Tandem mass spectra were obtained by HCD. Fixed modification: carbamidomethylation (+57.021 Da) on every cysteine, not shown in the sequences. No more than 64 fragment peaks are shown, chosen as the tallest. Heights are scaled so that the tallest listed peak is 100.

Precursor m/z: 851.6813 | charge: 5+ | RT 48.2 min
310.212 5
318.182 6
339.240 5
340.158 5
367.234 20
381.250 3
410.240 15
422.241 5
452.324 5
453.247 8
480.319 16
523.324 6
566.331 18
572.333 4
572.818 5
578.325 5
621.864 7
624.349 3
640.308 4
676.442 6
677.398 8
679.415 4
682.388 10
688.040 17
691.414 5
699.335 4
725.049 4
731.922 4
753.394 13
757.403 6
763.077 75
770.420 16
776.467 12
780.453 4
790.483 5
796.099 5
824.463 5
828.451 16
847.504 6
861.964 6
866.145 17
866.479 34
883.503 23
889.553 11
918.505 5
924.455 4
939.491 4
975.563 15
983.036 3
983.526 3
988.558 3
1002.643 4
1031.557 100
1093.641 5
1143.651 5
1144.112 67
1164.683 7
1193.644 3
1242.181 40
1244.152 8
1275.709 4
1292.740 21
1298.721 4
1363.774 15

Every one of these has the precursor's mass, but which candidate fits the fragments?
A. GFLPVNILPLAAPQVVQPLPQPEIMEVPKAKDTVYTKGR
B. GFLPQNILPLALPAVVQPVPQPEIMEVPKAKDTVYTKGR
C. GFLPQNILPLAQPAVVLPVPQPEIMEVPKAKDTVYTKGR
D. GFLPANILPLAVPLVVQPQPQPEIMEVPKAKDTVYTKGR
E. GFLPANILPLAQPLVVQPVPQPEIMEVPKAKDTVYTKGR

C. How many b and y ions match? 14 for A, 22 for B, 25 for C, 15 for D and 19 for E.

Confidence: almost certain
Fragment assignments: 310.212 -> internal-VLP; 318.182 -> b3; 367.234 -> internal-PAVV; 410.240 -> internal-PLAQ; 422.241 -> internal-PVPQ; 453.247 -> internal-LPQN; 480.319 -> internal-PAVVL; 566.331 -> internal-PQNIL; 624.349 -> y5; 640.308 -> b6-NH3; 682.388 -> y12²⁺; 688.040 -> y18³⁺; 699.335 -> internal-PEIMEV; 731.922 -> y13²⁺; 753.394 -> b7-NH3; 763.077 -> y20³⁺; 770.420 -> b7; 796.099 -> y21³⁺; 824.463 -> y7; 828.451 -> y22³⁺; 861.964 -> y15²⁺; 866.145 -> y23³⁺; 866.479 -> b8-NH3; 883.503 -> b8; 918.505 -> y16²⁺; 939.491 -> y8; 983.036 -> y17²⁺; 1031.557 -> y18²⁺; 1093.641 -> b10; 1144.112 -> y20²⁺; 1164.683 -> b11; 1193.644 -> y21²⁺; 1242.181 -> y22²⁺; 1275.709 -> b12-NH3; 1292.740 -> b12; 1298.721 -> y23²⁺; 1363.774 -> y12